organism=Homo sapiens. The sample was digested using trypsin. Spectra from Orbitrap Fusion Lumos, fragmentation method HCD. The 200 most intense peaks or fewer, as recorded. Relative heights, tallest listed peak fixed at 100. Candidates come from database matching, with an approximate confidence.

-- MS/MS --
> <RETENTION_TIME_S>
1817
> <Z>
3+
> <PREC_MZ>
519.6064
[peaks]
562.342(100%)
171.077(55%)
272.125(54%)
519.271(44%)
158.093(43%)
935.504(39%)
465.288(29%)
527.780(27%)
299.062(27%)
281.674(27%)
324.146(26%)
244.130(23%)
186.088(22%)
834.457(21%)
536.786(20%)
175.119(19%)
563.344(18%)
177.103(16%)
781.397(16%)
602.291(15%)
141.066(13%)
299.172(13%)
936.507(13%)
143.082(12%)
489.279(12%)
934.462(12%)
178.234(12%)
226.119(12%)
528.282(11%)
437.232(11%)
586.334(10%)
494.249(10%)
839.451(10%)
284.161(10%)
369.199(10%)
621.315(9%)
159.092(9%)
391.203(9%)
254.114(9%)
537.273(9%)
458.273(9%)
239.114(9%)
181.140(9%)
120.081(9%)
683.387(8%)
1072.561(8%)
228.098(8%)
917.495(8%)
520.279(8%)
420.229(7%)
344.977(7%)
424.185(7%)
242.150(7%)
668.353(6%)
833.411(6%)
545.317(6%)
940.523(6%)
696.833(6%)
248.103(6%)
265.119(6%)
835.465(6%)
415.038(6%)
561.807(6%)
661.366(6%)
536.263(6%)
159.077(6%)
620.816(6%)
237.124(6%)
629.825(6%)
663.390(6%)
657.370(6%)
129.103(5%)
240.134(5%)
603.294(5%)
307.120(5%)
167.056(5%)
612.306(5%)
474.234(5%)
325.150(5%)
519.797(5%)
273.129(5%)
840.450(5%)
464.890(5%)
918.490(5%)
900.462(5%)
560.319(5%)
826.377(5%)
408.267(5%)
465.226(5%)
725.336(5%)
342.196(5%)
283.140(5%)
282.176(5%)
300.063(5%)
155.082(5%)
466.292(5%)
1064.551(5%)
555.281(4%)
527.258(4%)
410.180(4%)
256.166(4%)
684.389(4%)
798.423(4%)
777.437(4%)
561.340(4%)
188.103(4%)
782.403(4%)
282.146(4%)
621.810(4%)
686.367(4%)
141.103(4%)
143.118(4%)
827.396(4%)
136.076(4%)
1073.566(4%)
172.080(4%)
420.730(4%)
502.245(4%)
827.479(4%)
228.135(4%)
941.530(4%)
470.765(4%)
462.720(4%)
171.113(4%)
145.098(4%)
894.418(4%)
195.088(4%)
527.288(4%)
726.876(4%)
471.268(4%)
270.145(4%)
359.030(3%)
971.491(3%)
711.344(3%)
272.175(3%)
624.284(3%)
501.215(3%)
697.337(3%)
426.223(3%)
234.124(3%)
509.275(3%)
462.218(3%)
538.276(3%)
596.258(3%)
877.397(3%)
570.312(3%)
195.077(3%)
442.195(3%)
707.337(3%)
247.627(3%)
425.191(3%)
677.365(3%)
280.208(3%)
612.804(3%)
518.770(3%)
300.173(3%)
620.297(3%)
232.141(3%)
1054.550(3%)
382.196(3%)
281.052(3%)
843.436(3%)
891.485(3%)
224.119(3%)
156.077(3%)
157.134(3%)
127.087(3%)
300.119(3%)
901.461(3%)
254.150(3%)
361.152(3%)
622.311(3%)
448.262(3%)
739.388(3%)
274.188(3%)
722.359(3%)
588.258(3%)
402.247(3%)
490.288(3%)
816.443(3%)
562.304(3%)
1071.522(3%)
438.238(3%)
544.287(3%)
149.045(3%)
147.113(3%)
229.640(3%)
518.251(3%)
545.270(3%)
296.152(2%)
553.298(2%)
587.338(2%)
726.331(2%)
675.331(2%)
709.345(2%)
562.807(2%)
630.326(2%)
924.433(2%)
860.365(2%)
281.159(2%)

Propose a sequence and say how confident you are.
* NALWHTGNTPGQVR[Label:13C(6)] (prob. 0.99)

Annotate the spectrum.
y1 181.140 | y2 280.208 | y3 408.267 | y4 465.288 | y5 562.342 | y5(2+) 281.674 | y6 663.390 | y7 777.437 | y8 834.457 | y9 935.504 | y10 1072.561 | y10(2+) 536.786 | y11(2+) 629.825 | y12(2+) 686.367 | b2 186.088 | b3 299.172 | b8 894.418 | y4-NH3 448.262 | y5-NH3 545.317 | y8-H2O 816.443 | y9-H2O 917.495 | y10-H2O 1054.550 | y10-H2O(2+) 527.780 | y11-H2O(2+) 620.816 | y11-NH3(2+) 621.315 | y12-H2O(2+) 677.365 | b3-H2O 281.159 | b3-NH3 282.146 | b8-NH3 877.397 | a2 158.093 | internal PGQ 283.140 | internal HTGN 410.180 | internal WHT 425.191 | internal LWH 437.232 | internal LWHT 538.276 | imm(W) 159.092 | y5(2+) iso1 282.176 | b3 iso1 300.173 | internal LWH iso1 438.238 | y4 iso1 466.292 | y10-H2O(2+) iso1 528.282 | y5 iso1 563.344 | y11-NH3(2+) iso1 621.810 | y11-NH3(2+) iso2 622.311 | y11(2+) iso1 630.326 | y8 iso1 835.465 | y9 iso1 936.507 | y10 iso1 1073.566

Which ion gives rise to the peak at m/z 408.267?
m/z 408.267, ion y3, the last 3 residues (QVR), charge 1+.

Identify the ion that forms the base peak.
m/z 562.342 is y5: the last 5 residues (PGQVR), charge 1+.

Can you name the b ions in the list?
b2, b3 and b8.